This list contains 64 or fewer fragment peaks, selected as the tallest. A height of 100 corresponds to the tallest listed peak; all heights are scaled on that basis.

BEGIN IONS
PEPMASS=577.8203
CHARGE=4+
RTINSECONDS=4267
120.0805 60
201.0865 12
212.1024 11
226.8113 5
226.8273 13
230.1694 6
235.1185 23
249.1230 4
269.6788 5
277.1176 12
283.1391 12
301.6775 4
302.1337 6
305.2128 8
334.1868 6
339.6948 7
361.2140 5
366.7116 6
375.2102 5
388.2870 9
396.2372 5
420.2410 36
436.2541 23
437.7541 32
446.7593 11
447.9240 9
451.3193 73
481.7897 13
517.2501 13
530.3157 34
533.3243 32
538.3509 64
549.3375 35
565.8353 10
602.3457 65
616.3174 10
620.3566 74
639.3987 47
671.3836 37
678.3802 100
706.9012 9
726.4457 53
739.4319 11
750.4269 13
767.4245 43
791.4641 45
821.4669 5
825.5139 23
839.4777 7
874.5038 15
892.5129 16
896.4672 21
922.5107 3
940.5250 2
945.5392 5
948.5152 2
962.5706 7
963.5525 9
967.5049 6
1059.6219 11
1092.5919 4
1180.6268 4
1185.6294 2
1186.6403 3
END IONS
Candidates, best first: {"[+304.2071]-DISFEAPNAPHVFQK[+304.2071]": "near certain, 99%"}
Chemical formula: C94[13C]14H164N22[15N]4O29; Theoretical neutral mass: 2307.2509 Da; Precursor mass error: +0.5 ppm; Backbone bonds with an ion: 12 of 14; Neutral mass: 2307.252 Da; Residues whose order the peaks leave open: P7-N8, F13-Q14
Marked peaks:
451.3193 y1
726.4457 y3
825.5139 y4
962.5706 y5
481.7897 y5 2+
1059.6219 y6
530.3157 y6 2+
565.8353 y7 2+
671.3836 y9 2+
447.9240 y9 3+
706.9012 y10 2+
420.2410 b1
533.3243 b2
620.3566 b3
767.4245 b4
896.4672 b5
967.5049 b6
945.5392 y5-NH3
602.3457 b3-H2O
739.4319 a4
201.0865 int EA
212.1024 int PN
235.1185 int PH
249.1230 int FE-CO
277.1176 int FE
283.1391 int APN
334.1868 int PHV
517.2501 int PNAPH
616.3174 int PNAPHV
120.0805 immonium F
305.2128 whole tag
Probable second peptide in the scan: [+304.2071]-MLELTAETSK[+304.2071], charge 3, m/z 577.67; its peaks: y2 538.3509, b2 549.3375, y3 639.3987, b3 678.3802, b4 791.4641, y5 839.4777, b5 892.5129, y6 940.5250, b6 963.5525, b7 1092.5919

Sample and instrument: Digested with trypsin. Data were collected on Orbitrap Fusion Lumos.